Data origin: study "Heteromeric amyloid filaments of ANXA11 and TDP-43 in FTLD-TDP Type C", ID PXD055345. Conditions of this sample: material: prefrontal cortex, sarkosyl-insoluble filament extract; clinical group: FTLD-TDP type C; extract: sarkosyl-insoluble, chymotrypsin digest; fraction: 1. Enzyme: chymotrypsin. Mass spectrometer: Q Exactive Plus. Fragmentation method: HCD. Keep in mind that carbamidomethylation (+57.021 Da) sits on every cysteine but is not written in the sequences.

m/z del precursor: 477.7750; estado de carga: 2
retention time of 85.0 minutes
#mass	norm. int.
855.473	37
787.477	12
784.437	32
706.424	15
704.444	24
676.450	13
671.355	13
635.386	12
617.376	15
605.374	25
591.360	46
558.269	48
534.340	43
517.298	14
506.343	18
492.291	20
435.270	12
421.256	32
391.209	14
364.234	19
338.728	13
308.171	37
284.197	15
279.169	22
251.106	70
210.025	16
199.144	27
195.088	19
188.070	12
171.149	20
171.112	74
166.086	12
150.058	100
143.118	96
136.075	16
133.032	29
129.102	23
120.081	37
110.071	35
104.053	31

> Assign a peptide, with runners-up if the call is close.
VALIHGITM, probability 0.99

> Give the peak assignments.
M immonium (104.05), H immonium (110.07), a2 (143.12), y1 (150.06), b2 (171.11), HG internal (195.09), y2 (251.11), b3 (284.20), IHG internal (308.17), LIH internal (364.23), LIHG internal (421.26), ALIH internal (435.27), a5 (506.34), b5 (534.34), y5 (558.27), b6 (591.36), y6 (671.36), a7 (676.45), b7 (704.44), y7 (784.44), b8-H2O (787.48), y8 (855.47)

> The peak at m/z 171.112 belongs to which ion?
m/z 171.112 is labelled b2, which refers to the first 2 residues (VA), charge 1+.